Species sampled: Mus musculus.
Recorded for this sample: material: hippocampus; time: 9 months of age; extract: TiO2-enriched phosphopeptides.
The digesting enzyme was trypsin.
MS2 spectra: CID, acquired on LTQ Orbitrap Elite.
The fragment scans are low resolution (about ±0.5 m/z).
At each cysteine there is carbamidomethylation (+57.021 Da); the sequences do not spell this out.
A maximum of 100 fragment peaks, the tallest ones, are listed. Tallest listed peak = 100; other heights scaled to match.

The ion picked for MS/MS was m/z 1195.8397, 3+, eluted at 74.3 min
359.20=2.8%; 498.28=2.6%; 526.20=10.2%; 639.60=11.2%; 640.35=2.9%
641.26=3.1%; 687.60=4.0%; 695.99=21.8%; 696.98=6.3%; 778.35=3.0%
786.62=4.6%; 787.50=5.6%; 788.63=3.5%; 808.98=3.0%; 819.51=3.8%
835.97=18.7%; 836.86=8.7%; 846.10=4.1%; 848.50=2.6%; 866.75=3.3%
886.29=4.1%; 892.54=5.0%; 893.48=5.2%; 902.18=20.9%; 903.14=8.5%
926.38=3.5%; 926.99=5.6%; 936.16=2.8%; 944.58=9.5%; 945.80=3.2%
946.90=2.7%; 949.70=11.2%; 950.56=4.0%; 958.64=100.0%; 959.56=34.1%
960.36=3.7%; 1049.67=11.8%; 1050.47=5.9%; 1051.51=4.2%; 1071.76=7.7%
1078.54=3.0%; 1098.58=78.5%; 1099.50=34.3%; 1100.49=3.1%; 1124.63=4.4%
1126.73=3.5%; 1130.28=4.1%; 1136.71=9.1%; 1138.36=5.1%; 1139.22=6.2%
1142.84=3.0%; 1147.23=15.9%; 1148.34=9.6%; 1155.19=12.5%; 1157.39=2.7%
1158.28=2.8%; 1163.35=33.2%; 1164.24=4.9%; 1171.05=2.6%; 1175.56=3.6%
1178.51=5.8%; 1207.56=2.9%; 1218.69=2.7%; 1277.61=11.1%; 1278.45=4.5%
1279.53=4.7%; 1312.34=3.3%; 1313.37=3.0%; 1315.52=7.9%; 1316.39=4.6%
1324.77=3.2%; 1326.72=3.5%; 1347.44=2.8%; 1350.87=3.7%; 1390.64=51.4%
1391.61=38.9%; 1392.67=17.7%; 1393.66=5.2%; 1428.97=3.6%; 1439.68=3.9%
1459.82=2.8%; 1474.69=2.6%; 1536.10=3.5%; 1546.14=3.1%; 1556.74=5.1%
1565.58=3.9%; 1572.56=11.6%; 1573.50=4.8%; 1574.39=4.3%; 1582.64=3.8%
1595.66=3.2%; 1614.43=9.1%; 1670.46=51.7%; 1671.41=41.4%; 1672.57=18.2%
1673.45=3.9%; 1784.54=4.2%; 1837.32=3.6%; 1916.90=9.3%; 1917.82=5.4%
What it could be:
  M(ox)LPHAPGVQMQAIPEDAIPEES(ph)GDEDEEDPDK	likely, 70%
  MLPHAPGVQM(ox)QAIPEDAIPEES(ph)GDEDEEDPDK	long shot, 25%
From protein: Histone deacetylase 1 (Hdac1, O09106); Protein positions: 372-403; Organism: Mus musculus; Neutral mass: 3584.497 Da
Fragment annotation under the best match:
359.20,y(3)+
639.60,b(12)++
695.99,b(13)++
819.51,b(8)+
835.97,y(14)++
902.18,b(17)++
949.70,b(18)-H2O++
958.64,b(18)++
1049.67,y(18)++ or y(19)-H3PO4++
1078.54,b(10)+
1098.58,y(19)++
1130.28,y(10)-H2O+
1155.19,y(20)++
1163.35,parent-H3PO4+++
1277.61,b(12)+
1278.45,b(12)+ iso1
1315.52,y(11)+
1316.39,y(11)+ iso1
1390.64,b(13)+
1391.61,b(13)+ iso1
1546.14,y(28)++
1556.74,b(28)++
1572.56,y(14)-H3PO4+
1670.46,y(14)+
1671.41,y(14)+ iso1